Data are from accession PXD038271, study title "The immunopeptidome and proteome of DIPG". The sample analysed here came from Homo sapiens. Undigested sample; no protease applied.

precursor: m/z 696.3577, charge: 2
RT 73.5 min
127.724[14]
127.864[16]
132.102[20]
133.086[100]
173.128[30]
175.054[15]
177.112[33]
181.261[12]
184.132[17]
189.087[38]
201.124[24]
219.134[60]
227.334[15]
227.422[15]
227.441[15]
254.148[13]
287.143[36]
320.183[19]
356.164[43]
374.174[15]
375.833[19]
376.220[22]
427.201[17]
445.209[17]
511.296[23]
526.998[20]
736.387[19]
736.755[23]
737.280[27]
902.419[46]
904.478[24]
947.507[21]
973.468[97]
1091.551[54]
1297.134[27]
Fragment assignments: 132.102 y1; 189.087 internal TS; 201.124 y2-18; 219.134 y2; 287.143 b2; 320.183 y3; 356.164 b3-18; 374.174 b3; 427.201 b4-18; 445.209 b4; 902.419 b8; 947.507 y9; 973.468 b9
Rank 1: (+42.01)-MLSAEEKAAVTSL, probability 99%
Elemental formula: C59H102N14O22S
Calculated mass: 1390.7014 Da
Error: -0.4 ppm
Bond coverage: 8 of 12
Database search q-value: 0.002
Protein match: Hemoglobin fetal subunit beta (P02081)
Organism: Bos taurus
Observed mass: 1390.701 Da
Order taken from the database: M1-L2, E5-A8